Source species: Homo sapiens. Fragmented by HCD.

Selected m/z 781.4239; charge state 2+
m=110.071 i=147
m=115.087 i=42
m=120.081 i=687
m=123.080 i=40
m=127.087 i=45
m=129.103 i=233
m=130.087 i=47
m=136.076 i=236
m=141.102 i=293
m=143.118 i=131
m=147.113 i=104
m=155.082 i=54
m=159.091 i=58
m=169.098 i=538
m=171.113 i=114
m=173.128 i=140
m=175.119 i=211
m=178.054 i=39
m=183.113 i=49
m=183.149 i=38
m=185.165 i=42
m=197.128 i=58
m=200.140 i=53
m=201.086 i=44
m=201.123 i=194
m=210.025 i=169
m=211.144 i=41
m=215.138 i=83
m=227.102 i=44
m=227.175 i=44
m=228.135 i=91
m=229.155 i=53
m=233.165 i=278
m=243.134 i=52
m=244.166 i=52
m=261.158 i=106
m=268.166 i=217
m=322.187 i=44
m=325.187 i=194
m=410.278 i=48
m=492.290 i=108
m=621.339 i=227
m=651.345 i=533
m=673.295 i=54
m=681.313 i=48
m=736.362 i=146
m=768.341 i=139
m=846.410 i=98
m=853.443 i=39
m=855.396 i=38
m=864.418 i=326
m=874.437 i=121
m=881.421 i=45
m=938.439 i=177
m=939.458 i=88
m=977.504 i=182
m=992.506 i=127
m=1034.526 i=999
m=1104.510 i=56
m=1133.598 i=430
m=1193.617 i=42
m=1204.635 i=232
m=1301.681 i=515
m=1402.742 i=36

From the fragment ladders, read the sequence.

For the precursor at m/z 781.4239 in charge state 2+, the neutral mass is 1560.833 Da.

Series: y; read from: C-terminus; start: water plus a proton (19.018):
y1 175.119: +156.101 = R
y2 322.187: +147.068 = F
y4 492.290: +170.103 = a gap, perhaps A + V, or G + L/I
y5 621.339: +129.049 = E
y6 736.362: +115.023 = D
y7 864.418: +128.056 = Q
y8 977.504: +113.086 = L/I
y9 1034.526: +57.022 = G
y10 1133.598: +99.072 = V
y11 1204.635: +71.037 = A
y12 1301.681: +97.046 = P
MH+ - last y ion: 260.16 = a gap, perhaps F + L/I

Reading, N- to C-terminus: [260.16]PAVGLQDE[170.103]FR (unresolved stretches are given as masses). L = Leu or Ile.

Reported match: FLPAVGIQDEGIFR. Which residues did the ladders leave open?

- FL: calculated 260.152, observed 260.16
- GI: calculated 170.106, observed 170.103
The whole peptide comes to 1560.830 Da, against 1560.833 measured.

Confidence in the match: firm
Fragment ions: [(120.081, "imm. F"), (141.102, "PA-28 internal"), (143.118, "AV-28 internal"), (169.098, "PA internal"), (171.113, "AV internal"), (175.119, "y1"), (183.149, "LP-28 internal"), (211.144, "LP internal"), (228.135, "AVG internal"), (233.165, "a2"), (261.158, "b2"), (268.166, "PAV internal"), (322.187, "y2"), (325.187, "PAVG internal"), (492.290, "y4"), (621.339, "y5"), (651.345, "y12^2+"), (736.362, "y6"), (846.410, "y7-18"), (864.418, "y7"), (977.504, "y8"), (1034.526, "y9"), (1133.598, "y10"), (1204.635, "y11"), (1301.681, "y12")]